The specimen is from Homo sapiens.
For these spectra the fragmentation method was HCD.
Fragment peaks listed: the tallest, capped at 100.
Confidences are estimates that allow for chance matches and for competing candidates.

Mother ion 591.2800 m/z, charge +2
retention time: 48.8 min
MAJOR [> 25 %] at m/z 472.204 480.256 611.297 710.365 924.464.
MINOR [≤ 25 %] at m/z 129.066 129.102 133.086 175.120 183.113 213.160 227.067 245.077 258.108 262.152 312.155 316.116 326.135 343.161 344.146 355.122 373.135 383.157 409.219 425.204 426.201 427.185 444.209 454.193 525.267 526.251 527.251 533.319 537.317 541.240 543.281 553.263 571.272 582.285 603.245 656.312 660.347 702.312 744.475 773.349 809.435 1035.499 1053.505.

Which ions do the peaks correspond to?
175.120: y1
262.152: y2
409.219: y3
480.256: y4
611.297: y5
710.365: y6
809.435: y7
924.464: y8
1053.505: y9
527.251: y9(2+)
129.066: b2
258.108: b3
373.135: b4
472.204: b5
571.272: b6
702.312: b7
773.349: b8
1035.499: y9-18
355.122: b4-18
454.193: b5-18
553.263: b6-18
444.209: a5
543.281: a6
227.067: int(ED-18)
245.077: int(ED)
316.116: int(AED)
326.135: int(EDV-18)
344.146: int(EDV)

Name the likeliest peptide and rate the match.
GAEDVVMAFSR
Probability correct: 90%

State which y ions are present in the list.
y1, y2, y3, y4, y5, y6, y7, y8 and y9.